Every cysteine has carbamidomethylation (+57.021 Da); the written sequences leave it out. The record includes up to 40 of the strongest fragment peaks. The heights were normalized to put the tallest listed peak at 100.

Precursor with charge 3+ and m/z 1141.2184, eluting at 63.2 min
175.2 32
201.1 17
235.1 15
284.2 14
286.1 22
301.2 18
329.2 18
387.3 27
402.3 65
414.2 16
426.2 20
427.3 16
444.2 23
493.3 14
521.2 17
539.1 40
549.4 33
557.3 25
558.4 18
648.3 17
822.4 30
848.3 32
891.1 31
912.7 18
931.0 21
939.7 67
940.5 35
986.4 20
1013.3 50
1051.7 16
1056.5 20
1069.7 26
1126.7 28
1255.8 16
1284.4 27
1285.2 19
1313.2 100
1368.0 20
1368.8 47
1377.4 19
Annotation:
175.2: y1
648.3: y6
848.3: y8
493.3: y9(2+)
1377.4: y13
822.4: y15(2+)
891.1: y16(2+)
939.7: y17(2+)
1013.3: y18(2+)
1069.7: y19(2+)
1255.8: y23(2+)
329.2: b4
557.3: b6
286.1: y2-H2O
444.2: y4-H2O
539.1: b6-H2O
301.2: a4
414.2: a5
1056.5: y10 or b12
1284.4: y24(2+) or b14
Rank 1: IGTGLDIQGGGSDLIFPHHEYSAAHAESVTGER, probability 0.90
Molecular formula: C148H225N43O51
Precursor mass error: -0.0 ppm
Intensity explained: 49%
Bonds covered: 13 of 32
Source protein: L-cysteine:1D-myo-inositol 2-amino-2-deoxy-alpha-D-glucopyranoside ligase (mshC, A0QZY0)
Species: Mycolicibacterium smegmatis
Neutral mass: 3420.633 Da

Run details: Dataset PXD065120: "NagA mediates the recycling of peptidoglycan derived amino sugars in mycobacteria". The sample was taken from Mycolicibacterium smegmatis. Sample details: material: whole cells; medium: Middlebrook 7H9; time: mid-exponential phase (OD600 0.8); genotype: nagA deletion mutant. The proteins underwent trypsin digestion. Instrument | Orbitrap Fusion. Fragment m/z values are accurate only to about 0.5.